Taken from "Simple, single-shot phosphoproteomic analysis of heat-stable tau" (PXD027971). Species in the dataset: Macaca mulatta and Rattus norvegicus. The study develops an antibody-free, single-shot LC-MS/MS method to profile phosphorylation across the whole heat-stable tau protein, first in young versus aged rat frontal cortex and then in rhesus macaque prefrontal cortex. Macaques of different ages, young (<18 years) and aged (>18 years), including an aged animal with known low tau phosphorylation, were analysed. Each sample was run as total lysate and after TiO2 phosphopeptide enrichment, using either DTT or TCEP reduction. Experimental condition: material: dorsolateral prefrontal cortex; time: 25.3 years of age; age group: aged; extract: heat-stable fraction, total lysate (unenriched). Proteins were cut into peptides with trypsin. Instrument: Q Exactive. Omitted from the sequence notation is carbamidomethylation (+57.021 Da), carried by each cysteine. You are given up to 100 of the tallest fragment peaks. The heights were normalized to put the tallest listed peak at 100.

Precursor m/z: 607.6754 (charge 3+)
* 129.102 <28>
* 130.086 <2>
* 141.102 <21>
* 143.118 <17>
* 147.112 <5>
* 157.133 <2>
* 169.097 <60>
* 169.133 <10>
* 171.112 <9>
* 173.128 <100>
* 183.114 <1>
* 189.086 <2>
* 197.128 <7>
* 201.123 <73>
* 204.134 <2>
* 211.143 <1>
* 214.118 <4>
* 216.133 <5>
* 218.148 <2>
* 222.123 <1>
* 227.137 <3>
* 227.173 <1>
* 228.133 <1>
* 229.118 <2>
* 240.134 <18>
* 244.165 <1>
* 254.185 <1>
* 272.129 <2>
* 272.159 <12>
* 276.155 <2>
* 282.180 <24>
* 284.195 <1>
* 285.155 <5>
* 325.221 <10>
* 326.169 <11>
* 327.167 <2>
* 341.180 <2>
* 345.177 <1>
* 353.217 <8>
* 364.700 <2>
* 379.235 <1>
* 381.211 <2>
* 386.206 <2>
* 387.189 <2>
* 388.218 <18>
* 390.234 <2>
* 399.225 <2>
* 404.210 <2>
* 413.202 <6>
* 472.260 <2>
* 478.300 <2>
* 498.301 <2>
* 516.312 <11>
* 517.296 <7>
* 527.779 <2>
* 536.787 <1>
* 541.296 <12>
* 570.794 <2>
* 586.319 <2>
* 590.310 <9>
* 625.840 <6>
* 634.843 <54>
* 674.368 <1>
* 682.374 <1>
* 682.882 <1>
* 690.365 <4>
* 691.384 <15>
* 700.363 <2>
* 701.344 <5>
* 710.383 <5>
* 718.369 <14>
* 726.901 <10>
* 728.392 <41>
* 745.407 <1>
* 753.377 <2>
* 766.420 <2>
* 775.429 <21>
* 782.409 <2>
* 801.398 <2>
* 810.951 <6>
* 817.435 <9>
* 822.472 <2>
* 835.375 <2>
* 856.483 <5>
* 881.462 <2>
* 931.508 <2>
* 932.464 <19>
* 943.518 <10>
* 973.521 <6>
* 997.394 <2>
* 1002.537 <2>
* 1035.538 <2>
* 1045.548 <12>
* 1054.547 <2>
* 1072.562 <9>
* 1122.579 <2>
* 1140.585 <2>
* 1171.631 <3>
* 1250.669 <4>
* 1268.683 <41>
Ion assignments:
  147.112 y1 +K
  204.134 y2 +G
  388.218 y4 +PS
  516.312 y5 +K
  728.392 y7 +PD
  364.700 y7++
  856.483 y8 +K
  943.518 y9 +S
  472.260 y9++
  1072.562 y10 +E
  536.787 y10++
  1171.631 y11 +V
  586.319 y11++
  1268.683 y12 +P
  634.843 y12++
  691.384 y13++ +L
  726.901 y14++ +A
  775.429 y15++ +P
  810.951 y16++ +A
  201.123 b2 +SL
  272.159 b3 +A
  129.102 y1-H2O
  130.086 y1-NH3
  498.301 y5-H2O
  710.383 y7-H2O
  1054.547 y10-H2O
  527.779 y10-H2O++
  1250.669 y12-H2O
  625.840 y12-H2O++
  682.374 y13-H2O++
  766.420 y15-H2O++
  183.114 b2-H2O
  173.128 a2
  244.165 a3
  141.102 internal-AP-CO
  169.097 internal-AP
  169.133 internal-PV-CO
  197.128 internal-PV
  211.143 internal-LP
  216.133 internal-SK
  229.118 internal-VE
  240.134 internal-APA
  282.180 internal-LAP
  326.169 internal-PVE
  327.167 internal-ESK-H2O
  341.180 internal-KPD
  345.177 internal-ESK
  353.217 internal-LAPA
  379.235 internal-PALP
  413.202 internal-PVES
  478.300 internal-PALPV
  541.296 internal-PVESK
  682.882 y13-H2O++ isotope
Top candidate: SLAPALPVESKPDKPSGK
Posterior probability: 99%
Theoretical neutral mass: 1820.0044 Da
Precursor mass error: +0.0 ppm
Intensity explained: 79%
Backbone bonds with an ion: 14 of 17
Order not fixed by the main ion series: S1-L2, P12-D13, P15-S16